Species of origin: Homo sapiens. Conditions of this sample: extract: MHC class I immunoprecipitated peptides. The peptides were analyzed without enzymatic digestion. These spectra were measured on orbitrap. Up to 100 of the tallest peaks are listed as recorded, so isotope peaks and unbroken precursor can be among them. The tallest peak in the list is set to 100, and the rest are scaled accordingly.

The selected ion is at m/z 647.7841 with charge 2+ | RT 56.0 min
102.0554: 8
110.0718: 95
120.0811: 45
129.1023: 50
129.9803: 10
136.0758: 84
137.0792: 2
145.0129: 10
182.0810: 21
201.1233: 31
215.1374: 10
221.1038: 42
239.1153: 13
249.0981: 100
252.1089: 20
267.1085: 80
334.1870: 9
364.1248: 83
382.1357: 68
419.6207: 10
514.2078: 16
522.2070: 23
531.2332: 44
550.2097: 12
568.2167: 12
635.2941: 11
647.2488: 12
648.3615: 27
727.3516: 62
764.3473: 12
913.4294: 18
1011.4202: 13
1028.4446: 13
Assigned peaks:
ion	m/z
y4	531.2332
y6	727.3516
y7	913.4294
y8	1028.4446
b2	267.1085
b3	382.1357
b4	568.2167
b6	764.3473
y4-NH3	514.2078
y8-NH3	1011.4202
b2-H2O	249.0981
b3-H2O	364.1248
b4-H2O	550.2097
a1	102.0554
a2	239.1153
internal HN	252.1089
internal PVH	334.1870
immonium H	110.0718
immonium F	120.0811
Likeliest peptide: EHDWPVHNNF (90%)
Modified residues: none; Formula: C59H75N17O17; Cleavages seen: 4 of 9; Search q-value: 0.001; Taxon: Homo sapiens; Precursor neutral mass: 1293.554 Da